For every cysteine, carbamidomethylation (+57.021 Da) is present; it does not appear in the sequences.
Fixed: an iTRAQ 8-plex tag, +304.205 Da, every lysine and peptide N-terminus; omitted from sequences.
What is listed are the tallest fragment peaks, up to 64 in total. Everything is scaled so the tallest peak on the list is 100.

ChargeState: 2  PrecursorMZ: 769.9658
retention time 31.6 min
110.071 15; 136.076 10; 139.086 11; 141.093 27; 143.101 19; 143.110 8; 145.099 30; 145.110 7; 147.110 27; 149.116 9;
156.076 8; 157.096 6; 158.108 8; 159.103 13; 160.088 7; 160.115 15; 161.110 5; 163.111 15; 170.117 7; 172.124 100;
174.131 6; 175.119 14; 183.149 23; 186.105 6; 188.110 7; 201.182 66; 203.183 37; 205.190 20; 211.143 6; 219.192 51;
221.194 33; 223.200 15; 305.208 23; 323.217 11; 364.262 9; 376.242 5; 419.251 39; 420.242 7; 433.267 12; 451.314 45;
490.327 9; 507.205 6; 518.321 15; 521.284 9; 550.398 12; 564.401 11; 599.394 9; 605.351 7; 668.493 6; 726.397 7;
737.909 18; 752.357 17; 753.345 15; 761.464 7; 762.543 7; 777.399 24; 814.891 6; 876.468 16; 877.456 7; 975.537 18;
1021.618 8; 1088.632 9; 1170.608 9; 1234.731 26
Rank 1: NVSGDVVLK, probability 99%
PTMs: only the fixed ones
Monoisotopic mass: 1537.9289 Da
Precursor error: -7.7 ppm
Backbone bonds with an ion: 7 of 8
Protein match: Phospholipid scramblase (C7M84_002288, A0A423TRC4)
Measured neutral mass: 1537.917 Da
Residues whose order the peaks leave open: G4-D5
Labelled peaks: y1+ at 451.314, y2+ at 564.401, y4+ at 762.543, y7+ at 1021.618, b1+ at 419.251, b2+ at 518.321, b3+ at 605.351, b5+ at 777.399, b6+ at 876.468, b7+ at 975.537, b8+ at 1088.632, a2+ at 490.327, precursor-NH3++ at 761.464

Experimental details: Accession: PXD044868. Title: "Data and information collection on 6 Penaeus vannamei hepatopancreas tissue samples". Organism of origin: Penaeus vannamei. The peptides result from digestion with trypsin. Spectrometer: Q Exactive HF.